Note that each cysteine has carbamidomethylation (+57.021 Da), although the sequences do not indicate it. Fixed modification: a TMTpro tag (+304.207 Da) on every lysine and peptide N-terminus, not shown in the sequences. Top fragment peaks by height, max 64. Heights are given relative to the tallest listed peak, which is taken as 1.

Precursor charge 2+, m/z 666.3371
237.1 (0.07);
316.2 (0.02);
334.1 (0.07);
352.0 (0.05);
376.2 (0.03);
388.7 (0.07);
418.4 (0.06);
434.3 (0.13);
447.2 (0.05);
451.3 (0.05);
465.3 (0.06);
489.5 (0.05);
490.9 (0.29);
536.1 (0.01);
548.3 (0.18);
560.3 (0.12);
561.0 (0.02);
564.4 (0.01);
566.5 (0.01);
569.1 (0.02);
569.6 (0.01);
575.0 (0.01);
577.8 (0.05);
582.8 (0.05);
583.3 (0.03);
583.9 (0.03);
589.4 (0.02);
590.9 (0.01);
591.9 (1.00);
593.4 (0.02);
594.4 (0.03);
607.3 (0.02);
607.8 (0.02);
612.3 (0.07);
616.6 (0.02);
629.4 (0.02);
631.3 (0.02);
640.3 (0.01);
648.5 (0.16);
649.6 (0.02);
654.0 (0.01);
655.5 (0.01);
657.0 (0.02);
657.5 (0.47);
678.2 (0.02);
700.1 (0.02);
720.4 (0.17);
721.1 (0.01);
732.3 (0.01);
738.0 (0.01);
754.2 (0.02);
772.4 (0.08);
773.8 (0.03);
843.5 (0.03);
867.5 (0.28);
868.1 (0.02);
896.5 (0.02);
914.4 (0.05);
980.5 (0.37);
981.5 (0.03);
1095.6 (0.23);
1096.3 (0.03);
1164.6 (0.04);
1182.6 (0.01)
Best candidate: LAACFLDSM
Confidence: almost certain
Modified residues: only the fixed ones; Calculated monoisotopic mass: 1330.6586 Da; Mass error: +0.8 ppm; Share of listed intensity explained: 46%; Bonds covered: 7 of 8; Specificity: one end was not made by the enzyme; Residues whose order the peaks leave open: S8-M9
Fragment assignments: y2 = 237.1, y3-H2O = 334.1, b1 = 418.4, y4-H2O = 447.2, y4 = 465.3, b2 = 489.5, b3 = 560.3, y5-H2O = 594.4, y5 = 612.3, precursor-H2O^2+ = 657.5, b4 = 720.4, y6 = 772.4, y7 = 843.5, b5 = 867.5, y8 = 914.4, b6 = 980.5, b6 isotope = 981.5, b7 = 1095.6, b8-H2O = 1164.6

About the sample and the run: This one is from Mus musculus. Digestion enzyme: trypsin. Fragmentation was carried out by CID, with Orbitrap Eclipse as the instrument. Fragment m/z values are accurate only to about 0.5.